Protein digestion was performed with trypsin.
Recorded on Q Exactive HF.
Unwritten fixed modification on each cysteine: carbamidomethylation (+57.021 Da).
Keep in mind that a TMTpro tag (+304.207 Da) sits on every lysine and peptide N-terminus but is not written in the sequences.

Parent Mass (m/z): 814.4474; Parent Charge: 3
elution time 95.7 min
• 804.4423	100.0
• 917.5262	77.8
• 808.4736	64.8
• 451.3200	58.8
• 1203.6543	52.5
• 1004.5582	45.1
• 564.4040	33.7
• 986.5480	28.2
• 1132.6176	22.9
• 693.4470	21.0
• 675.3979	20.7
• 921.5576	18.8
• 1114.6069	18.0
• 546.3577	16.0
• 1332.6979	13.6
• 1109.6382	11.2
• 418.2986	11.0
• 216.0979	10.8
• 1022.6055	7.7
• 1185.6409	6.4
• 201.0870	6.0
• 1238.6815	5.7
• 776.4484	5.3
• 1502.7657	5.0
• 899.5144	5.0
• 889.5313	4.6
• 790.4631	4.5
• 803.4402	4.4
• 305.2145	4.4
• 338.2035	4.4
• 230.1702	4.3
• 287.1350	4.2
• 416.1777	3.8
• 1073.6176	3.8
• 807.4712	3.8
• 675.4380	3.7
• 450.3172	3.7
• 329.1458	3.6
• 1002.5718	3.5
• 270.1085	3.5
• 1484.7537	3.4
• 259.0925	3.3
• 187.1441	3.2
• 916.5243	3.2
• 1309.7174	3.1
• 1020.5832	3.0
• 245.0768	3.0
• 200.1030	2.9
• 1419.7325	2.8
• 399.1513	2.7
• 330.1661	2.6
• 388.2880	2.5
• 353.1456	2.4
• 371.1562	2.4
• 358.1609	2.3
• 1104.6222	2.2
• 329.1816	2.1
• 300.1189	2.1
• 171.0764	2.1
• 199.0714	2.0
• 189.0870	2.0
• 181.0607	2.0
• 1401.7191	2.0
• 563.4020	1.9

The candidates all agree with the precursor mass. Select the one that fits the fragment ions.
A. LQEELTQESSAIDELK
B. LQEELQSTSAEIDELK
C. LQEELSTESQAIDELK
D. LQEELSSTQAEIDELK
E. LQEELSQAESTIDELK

Option E: LQEELSQAESTIDELK. Totals of matched b and y ions: 10 for A, 12 for B, 11 for C, 11 for D and 19 for E.

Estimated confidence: 99%
Ion assignments:
  451.3200 y1 +K
  564.4040 y2 +L
  693.4470 y3 +E
  808.4736 y4 +D
  921.5576 y5 +I
  1022.6055 y6 +T
  1109.6382 y7 +S
  1238.6815 y8 +E
  1309.7174 y9 +A
  418.2986 b1 +L
  546.3577 b2 +Q
  675.3979 b3 +E
  804.4423 b4 +E
  917.5262 b5 +L
  1004.5582 b6 +S
  1132.6176 b7 +Q
  1203.6543 b8 +A
  1332.6979 b9 +E
  1419.7325 b10 +S
  675.4380 y3-18
  790.4631 y4-18
  899.5144 b5-18
  986.5480 b6-18
  1114.6069 b7-18
  1185.6409 b8-18
  1401.7191 b10-18
  1502.7657 b11-18
  776.4484 a4
  889.5313 a5
  1104.6222 a7
  171.0764 int(ST-18)
  189.0870 int(ST)
  200.1030 int(QA)
  201.0870 int(AE)
  216.0979 int(SQ)
  245.0768 int(DE)
  259.0925 int(EE)
  287.1350 int(SQA)
  329.1458 int(QAE)
  329.1816 int(LSQ)
  330.1661 int(ELS)
  358.1609 int(IDE)
  416.1777 int(SQAE)
  305.2145 tag ion